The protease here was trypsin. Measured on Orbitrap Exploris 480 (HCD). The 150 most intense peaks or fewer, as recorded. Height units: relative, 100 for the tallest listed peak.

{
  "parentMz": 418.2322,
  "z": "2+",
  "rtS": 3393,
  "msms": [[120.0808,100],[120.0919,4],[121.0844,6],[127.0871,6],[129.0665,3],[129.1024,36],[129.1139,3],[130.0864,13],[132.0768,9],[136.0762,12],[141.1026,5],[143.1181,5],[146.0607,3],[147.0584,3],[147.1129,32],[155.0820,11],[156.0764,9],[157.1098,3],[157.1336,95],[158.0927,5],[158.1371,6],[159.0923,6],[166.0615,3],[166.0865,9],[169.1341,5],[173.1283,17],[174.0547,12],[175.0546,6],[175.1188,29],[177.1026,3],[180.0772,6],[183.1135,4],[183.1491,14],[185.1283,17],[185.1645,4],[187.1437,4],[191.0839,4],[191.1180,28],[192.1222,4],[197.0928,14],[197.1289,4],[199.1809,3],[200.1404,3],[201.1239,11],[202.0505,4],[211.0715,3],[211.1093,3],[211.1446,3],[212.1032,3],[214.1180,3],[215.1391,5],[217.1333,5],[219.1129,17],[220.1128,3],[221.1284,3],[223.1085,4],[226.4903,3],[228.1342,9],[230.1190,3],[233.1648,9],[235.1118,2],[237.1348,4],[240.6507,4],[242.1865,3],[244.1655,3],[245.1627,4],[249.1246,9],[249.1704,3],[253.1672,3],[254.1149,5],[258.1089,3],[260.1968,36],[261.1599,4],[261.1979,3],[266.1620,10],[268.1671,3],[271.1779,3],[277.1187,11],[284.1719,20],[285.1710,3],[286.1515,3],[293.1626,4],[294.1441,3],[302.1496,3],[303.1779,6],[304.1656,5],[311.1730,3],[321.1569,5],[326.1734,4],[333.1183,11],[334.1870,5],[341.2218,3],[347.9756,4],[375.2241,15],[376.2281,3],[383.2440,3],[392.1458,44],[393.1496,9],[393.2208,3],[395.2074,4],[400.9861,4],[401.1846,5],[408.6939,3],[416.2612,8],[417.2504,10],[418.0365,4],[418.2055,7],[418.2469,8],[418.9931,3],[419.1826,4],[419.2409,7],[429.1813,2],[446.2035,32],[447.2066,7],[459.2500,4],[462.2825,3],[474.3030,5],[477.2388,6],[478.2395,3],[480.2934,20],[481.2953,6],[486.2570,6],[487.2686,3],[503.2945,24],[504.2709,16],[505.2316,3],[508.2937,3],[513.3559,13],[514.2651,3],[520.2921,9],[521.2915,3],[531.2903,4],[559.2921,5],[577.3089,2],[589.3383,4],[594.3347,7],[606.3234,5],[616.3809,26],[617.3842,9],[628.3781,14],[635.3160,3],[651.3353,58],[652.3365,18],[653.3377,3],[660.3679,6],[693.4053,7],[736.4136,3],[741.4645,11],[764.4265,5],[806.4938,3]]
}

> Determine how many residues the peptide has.
7 residues long.

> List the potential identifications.
ALFEDLK
ID confidence: almost certain
Not ruled out: none in contention

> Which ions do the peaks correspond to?
y1+ +K: 147.11
y2+ +L: 260.20
y3+ +D: 375.22
y4+ +E: 504.27
y5+ +F: 651.34
y5++: 326.17
y6+ +L: 764.43
b2+ +AL: 185.13
y1-H2O+: 129.10
y1-NH3+: 130.09
y2-H2O+: 242.19
y4-H2O+: 486.26
a2+: 157.13
internal-FED: 392.15
internal-LFED: 505.23
Imm-F: 120.08
Imm-F iso1: 121.08
a2+ iso1: 158.14
y2+ iso1: 261.20
y3+ iso1: 376.23
internal-FED iso1: 393.15
y5+ iso1: 652.34
y5+ iso2: 653.34

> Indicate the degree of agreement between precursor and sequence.
Expected m/z 418.2316; deviation +1.3 ppm.